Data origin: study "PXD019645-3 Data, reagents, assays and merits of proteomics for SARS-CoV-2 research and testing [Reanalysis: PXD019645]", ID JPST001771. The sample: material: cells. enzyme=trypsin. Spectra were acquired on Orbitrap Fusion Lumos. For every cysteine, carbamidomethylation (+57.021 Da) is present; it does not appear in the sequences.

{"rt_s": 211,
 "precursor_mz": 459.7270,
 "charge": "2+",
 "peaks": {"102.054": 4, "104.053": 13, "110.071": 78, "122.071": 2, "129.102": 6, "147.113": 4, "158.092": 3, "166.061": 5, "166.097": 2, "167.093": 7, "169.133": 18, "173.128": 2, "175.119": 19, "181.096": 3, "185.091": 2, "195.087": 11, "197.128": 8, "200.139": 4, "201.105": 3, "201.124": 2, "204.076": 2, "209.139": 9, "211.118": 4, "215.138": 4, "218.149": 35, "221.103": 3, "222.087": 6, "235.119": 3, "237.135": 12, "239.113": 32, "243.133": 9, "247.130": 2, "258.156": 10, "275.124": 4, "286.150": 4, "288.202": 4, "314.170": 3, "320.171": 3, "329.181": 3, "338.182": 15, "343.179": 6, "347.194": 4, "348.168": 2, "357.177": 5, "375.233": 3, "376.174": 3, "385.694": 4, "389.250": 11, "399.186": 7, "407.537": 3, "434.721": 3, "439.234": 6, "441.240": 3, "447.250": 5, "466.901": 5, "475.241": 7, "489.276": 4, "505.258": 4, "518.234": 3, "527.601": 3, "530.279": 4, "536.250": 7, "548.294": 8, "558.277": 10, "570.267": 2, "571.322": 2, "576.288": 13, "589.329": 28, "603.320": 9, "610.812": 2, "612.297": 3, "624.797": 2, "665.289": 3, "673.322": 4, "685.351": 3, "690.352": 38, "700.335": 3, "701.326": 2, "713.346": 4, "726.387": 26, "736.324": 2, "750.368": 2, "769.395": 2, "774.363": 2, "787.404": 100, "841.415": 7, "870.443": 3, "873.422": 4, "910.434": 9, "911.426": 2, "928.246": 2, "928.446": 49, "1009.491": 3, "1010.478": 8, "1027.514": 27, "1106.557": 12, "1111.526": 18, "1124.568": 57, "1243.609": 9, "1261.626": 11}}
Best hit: MPSNNSIR (firm)
Modifications: none; Chemical formula: C36H63N13O13S; Monoisotopic mass: 917.4389 Da; Precursor mass error: +0.6 ppm; Bonds covered: 7 of 7; Order not shown by the fragments: none
Labelled peaks:
104.053 M immonium
158.092 y1-NH3
175.119 y1
201.105 a2
288.202 y2
375.233 y3
385.694 y7-NH3++
489.276 y4
603.320 y5
673.322 y6-NH3
690.352 y6
769.395 y7-H2O
787.404 y7